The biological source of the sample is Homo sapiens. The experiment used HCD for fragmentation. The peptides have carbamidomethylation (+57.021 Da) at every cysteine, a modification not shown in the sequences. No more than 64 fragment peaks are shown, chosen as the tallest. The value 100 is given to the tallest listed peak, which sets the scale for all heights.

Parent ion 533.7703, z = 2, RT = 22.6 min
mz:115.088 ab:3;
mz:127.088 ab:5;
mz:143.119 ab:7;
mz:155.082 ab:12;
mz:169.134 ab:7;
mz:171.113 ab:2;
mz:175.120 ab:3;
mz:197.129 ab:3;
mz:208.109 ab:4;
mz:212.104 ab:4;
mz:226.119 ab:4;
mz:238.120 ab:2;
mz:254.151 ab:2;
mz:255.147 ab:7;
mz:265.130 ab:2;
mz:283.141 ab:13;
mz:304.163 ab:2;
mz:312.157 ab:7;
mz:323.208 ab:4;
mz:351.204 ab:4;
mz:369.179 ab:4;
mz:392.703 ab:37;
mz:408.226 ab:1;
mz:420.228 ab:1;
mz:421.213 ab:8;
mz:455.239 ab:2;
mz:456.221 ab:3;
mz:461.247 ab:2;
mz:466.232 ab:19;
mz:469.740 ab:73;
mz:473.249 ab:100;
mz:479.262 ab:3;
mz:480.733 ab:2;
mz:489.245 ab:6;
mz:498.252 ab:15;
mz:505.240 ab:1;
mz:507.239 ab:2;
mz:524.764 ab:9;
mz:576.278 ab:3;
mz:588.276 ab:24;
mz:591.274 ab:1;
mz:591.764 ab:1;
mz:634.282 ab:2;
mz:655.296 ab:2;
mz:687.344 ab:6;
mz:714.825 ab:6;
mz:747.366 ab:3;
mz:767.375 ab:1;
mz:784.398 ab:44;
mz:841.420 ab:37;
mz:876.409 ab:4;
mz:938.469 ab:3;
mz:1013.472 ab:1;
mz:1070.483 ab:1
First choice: AGPGPVDPSNR
Certainty: high
Other candidates: nothing close
Modified residues: none
Monoisotopic mass: 1065.5203 Da
Precursor mass error: +5.4 ppm
Intensity explained: 90%
Cleavages seen: 8 of 10
Organism: Homo sapiens
Observed mass: 1065.526 Da
Interpreted peaks: 127.088 -> int. GP-CO, 155.082 -> int. GP, 169.134 -> int. PV-CO, 175.120 -> y1+, 197.129 -> int. PV, 208.109 -> b3-H2O+, 212.104 -> int. GPG, 226.119 -> b3+, 254.151 -> int. GPV, 255.147 -> a4+, 265.130 -> b4-H2O+, 283.141 -> b4+, 312.157 -> int. PVD, 351.204 -> int. PGPV, 369.179 -> int. GPVD, 392.703 -> y7++, 421.213 -> y8++, 455.239 -> y4-H2O+, 456.221 -> y4-NH3+, 466.232 -> int. PGPVD, 469.740 -> y9++, 473.249 -> y4+, 479.262 -> b6+, 489.245 -> y10-H2O++, 498.252 -> y10++, 524.764 -> prec-H2O++, 576.278 -> b7-H2O+, 588.276 -> y5+, 687.344 -> y6+, 767.375 -> y7-NH3+, 784.398 -> y7+, 841.420 -> y8+, 938.469 -> y9+